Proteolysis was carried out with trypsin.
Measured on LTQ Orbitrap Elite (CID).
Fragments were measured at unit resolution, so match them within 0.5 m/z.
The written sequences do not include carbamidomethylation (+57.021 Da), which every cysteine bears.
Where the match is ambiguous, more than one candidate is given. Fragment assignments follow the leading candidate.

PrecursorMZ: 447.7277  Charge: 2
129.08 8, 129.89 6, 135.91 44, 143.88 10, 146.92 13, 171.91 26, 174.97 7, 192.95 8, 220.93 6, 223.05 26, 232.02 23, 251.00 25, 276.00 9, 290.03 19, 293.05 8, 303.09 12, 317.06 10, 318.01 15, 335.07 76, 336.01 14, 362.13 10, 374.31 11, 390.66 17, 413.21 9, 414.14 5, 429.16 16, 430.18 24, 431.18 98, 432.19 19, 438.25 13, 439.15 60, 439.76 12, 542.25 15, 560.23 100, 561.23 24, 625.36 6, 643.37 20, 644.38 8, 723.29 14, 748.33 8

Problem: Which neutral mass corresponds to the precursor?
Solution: 893.441 Da = 2 × (m/z − 1.00728).

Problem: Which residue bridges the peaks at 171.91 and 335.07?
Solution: They sit 163.16 apart, and that matches tyrosine (Y) (residue mass 163.06).

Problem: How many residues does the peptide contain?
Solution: Peptide length = 8 residues.

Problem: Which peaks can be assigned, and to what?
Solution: y5 560.23 | y4 431.18 | b3 335.07 | imm(Y) 135.91 | b2 171.91 | y5 isotope 561.23 | y4 isotope 432.19 | y7^2 390.66 | b3-NH3 318.01 | y5-H2O 542.25 | y6 723.29 | y1 146.92 | y2 303.09 | y3 374.31 | y6^2 362.13 | b3-H2O 317.06 | y4-H2O 413.21 | y1-H2O 129.08 | b7 748.33

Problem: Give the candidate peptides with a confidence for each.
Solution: {"NGYEGARK": "near certain, 99%"}

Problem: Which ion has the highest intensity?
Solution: At m/z 560.23 the ion is y5, which denotes the last 5 residues (EGARK), charge 1+.

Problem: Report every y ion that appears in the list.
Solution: y1, y2, y3, y4, y5, y6 and y7.